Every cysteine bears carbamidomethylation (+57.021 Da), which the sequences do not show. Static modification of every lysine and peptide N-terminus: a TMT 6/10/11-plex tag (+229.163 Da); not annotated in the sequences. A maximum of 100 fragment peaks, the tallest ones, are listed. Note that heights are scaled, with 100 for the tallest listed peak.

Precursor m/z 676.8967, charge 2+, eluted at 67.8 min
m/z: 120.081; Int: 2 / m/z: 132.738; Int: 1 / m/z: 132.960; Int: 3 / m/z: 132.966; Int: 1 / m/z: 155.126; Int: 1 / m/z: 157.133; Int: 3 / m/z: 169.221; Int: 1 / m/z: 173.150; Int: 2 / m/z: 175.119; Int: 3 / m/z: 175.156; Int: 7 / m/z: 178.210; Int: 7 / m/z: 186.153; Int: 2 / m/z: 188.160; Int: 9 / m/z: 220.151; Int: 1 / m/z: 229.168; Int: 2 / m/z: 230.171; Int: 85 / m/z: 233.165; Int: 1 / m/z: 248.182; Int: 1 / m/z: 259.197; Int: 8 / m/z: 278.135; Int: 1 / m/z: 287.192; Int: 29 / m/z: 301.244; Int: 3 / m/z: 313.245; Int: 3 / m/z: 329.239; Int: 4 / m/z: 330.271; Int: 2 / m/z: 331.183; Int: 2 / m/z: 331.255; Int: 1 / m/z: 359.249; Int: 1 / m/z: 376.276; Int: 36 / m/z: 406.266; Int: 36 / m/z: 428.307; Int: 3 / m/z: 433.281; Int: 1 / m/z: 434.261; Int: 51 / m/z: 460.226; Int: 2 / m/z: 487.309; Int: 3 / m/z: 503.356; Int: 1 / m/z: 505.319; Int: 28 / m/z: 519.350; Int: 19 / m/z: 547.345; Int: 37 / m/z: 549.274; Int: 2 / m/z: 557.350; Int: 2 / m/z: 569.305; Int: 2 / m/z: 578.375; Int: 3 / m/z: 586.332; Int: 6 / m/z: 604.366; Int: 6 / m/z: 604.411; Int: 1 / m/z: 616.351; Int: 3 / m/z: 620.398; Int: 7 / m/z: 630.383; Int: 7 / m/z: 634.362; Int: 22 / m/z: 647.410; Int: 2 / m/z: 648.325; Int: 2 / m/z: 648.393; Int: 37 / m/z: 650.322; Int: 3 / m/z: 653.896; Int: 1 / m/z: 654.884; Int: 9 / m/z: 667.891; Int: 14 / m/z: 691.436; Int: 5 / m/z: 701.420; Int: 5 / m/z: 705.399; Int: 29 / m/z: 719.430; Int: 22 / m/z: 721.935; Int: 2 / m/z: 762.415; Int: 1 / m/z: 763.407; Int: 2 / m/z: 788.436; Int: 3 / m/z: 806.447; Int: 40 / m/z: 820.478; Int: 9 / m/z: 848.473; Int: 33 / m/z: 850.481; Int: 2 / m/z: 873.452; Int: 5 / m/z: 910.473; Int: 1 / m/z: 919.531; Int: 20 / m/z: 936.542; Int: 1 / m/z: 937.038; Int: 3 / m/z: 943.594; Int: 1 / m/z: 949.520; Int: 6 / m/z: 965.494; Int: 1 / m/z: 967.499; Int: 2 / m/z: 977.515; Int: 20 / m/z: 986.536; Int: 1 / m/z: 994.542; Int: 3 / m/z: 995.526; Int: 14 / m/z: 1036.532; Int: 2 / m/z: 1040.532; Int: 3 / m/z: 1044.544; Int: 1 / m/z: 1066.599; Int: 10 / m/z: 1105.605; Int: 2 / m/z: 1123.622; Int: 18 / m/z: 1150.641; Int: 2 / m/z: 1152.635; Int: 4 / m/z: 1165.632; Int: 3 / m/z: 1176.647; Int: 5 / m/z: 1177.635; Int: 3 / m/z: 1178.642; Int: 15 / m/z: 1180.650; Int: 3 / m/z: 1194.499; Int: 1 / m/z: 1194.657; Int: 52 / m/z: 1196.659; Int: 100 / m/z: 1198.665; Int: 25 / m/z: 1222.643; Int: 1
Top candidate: GFLTAEEK
Certainty: very high
Mods: only the fixed ones; Monoisotopic mass: 1351.7753 Da; Mass error: +2.6 ppm; Bond coverage: 7 of 7; From protein: Hemoglobin subunit beta-A/B (HBB, P07412); Location: 1-8; Neutral mass: 1351.779 Da; Order taken from the database: none
Peak assignments:
- whole tag, 230.171
- b2+, 434.261
- y5+, 806.447
- b4+, 648.393
- b3+, 547.345
- y1+, 376.276
- a2+, 406.266
- b6+, 848.473
- y4+, 705.399
- b1+, 287.192
- y2+, 505.319
- b5+, 719.430
- y3+, 634.362
- b7+, 977.515
- y6+, 919.531
- a3+, 519.350
- p-H2O++, 667.891
- y7+, 1066.599
- a6+, 820.478
- a1+, 259.197
- b4-H2O+, 630.383
- a4+, 620.398
- a7+, 949.520
- a5+, 691.436
- b5-H2O+, 701.420
- y5-H2O+, 788.436
- y2-H2O+, 487.309
- y3-H2O+, 616.351
- F immonium, 120.081
- y1-NH3+, 359.249

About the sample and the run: The sample comes from Felis catus. Protein cleavage by trypsin. The mass spectrometer used for acquisition was Orbitrap Fusion Lumos.